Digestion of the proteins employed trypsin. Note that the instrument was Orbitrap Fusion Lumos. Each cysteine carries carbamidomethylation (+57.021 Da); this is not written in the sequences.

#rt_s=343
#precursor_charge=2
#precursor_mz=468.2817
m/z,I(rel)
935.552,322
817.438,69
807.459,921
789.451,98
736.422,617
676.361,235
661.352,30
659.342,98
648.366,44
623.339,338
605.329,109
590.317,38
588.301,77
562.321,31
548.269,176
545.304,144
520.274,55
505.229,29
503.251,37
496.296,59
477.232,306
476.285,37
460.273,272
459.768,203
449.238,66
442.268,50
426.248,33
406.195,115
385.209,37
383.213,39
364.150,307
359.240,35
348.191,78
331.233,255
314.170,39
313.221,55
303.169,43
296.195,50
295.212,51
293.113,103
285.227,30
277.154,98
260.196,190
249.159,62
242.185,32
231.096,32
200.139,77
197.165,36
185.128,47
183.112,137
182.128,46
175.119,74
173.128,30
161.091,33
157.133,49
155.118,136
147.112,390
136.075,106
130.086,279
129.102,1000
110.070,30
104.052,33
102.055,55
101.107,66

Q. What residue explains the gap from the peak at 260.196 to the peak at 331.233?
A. The gap equals 71.037 and corresponds to alanine (A), which has a residue mass of 71.037.

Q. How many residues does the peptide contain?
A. The peptide is 8 residues long.

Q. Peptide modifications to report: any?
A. Nope.

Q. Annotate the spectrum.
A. a1 (101.107); immonium E (102.055); y1-H2O (129.102); y1-NH3 (130.086); immonium Y (136.075); y1 (147.112); internal AL-CO (157.133); b2-H2O (182.128); b2-NH3 (183.112); internal AL (185.128); b2 (200.139); y2-H2O (242.185); internal LY-CO (249.159); y2 (260.196); internal LY (277.154); a3 (285.227); internal YE (293.113); b3-H2O (295.212); b3-NH3 (296.195); b5++ (303.169); b3 (313.221); internal EAL (314.170); y3 (331.233); internal ALY (348.191); internal YEA (364.150); internal LYE (406.195); y4-H2O (442.268); parent-NH3++ (459.768); y4 (460.273); b4 (476.285); internal ALYE (477.232); b5-NH3 (588.301); b5 (605.329); y5 (623.339); a6 (648.366); b6-NH3 (659.342); b6 (676.361); y6 (736.422); b7 (789.451); y7 (807.459); parent (935.552)

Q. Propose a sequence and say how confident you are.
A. {"KALYEALK": "99%"}

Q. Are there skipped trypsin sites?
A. Yes: after K1 (1 in all).

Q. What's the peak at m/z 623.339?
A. What appears at m/z 623.339 is y5, namely the last 5 residues (YEALK), charge 1+.

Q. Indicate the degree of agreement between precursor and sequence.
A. +0.1 ppm, based on a calculated m/z of 468.2817.